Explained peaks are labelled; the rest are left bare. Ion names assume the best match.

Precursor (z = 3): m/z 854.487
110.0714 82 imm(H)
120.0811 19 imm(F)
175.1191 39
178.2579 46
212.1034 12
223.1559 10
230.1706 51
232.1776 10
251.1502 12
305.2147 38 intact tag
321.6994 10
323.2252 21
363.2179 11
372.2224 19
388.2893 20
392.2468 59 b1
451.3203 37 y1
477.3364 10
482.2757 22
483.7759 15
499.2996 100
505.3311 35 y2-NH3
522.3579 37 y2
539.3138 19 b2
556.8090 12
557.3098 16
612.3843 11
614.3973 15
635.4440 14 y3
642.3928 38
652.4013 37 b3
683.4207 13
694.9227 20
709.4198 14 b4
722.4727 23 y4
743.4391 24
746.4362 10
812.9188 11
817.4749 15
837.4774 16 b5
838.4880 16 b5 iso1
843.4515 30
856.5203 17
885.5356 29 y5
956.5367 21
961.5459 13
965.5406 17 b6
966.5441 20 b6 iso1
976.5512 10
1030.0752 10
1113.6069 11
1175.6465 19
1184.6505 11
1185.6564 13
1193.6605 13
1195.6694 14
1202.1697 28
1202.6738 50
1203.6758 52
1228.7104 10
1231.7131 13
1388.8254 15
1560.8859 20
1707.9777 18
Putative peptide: [TMTpro]-SFIGQQFAVGSHIYSIAK[TMTpro]
Probability: 99%
Monoisotopic mass: 2560.4299 Da | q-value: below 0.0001 | Protein match: Phosphoglucomutase-like protein 5 (Pgm5, Q8BZF8) | Location: 458-475 | Precursor neutral mass: 2560.439 Da | Order not shown by the fragments: F7-I13
Probable co-eluting peptide: [TMTpro]-SLHTLFGDK[TMTpro]LC[Carbamidomethyl]AIPNLR [z=3] - y1 175.12, y4 499.30, y5 612.38, b3 642.39, y6 683.42, b4 743.44, y7 843.45, b5 856.52, y8 956.54, b8 1175.65, y11 1560.89

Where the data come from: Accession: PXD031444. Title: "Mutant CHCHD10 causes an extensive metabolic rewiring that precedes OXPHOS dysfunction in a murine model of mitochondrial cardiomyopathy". This one is from Mus musculus. Digest: trypsin. Instrument: Orbitrap Fusion Lumos (fragmentation by HCD).